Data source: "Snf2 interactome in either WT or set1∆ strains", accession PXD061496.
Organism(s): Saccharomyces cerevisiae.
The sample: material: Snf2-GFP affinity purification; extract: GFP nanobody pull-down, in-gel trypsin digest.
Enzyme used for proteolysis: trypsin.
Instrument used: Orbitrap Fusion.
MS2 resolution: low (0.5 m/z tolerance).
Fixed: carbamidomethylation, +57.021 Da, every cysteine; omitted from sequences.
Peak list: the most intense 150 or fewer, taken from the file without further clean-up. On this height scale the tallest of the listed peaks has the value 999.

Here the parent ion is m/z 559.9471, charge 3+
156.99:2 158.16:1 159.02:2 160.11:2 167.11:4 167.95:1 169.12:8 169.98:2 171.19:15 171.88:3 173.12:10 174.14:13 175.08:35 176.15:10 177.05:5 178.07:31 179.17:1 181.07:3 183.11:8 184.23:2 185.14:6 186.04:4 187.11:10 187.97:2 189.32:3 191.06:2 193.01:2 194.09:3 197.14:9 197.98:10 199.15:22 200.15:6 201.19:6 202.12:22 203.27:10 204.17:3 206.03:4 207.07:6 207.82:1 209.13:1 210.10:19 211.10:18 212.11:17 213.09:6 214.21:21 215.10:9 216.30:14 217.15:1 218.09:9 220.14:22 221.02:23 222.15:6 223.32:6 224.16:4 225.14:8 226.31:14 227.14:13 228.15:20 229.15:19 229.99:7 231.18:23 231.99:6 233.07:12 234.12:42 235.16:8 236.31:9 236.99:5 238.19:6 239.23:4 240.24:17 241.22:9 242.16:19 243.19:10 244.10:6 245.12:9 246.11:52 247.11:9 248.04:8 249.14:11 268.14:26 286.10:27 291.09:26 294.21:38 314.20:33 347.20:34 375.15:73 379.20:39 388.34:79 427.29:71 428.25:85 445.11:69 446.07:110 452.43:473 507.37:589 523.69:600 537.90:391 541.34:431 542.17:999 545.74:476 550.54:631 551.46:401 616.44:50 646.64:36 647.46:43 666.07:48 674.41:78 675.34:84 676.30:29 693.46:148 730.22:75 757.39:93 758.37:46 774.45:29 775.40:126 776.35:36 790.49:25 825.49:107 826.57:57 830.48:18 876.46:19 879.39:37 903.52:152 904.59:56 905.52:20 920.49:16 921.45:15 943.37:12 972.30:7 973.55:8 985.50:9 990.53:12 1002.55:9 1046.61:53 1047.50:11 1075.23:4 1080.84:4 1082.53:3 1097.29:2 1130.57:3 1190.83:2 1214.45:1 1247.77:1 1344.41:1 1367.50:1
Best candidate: NSQTVSGTPITQTESK [very likely, 90%]
PTMs: none; Chemical formula: C68H116N20O29; Calculated mass: 1676.8217 Da; Intensity explained: 19%; Bond coverage: 5 of 15; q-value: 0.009; Organism: Saccharomyces cerevisiae; Measured neutral mass: 1676.819 Da; Order taken from the database: N1-S2, Q3-G7, P9-I10, T11-E14, S15-K16
Ions assigned:
mz,ion
234.12,y2+
693.46,y6+
347.20,y6++
903.52,y8+
452.43,y8++
202.12,b2+
674.41,b7+
775.40,b8+
388.34,b8++
666.07,y13-H2O++
379.20,b8-H2O++
675.34,y6-H2O+ or y13++
757.39,b8-H2O+ or b15-H2O++
776.35,b8+ isotope
904.59,y8+ isotope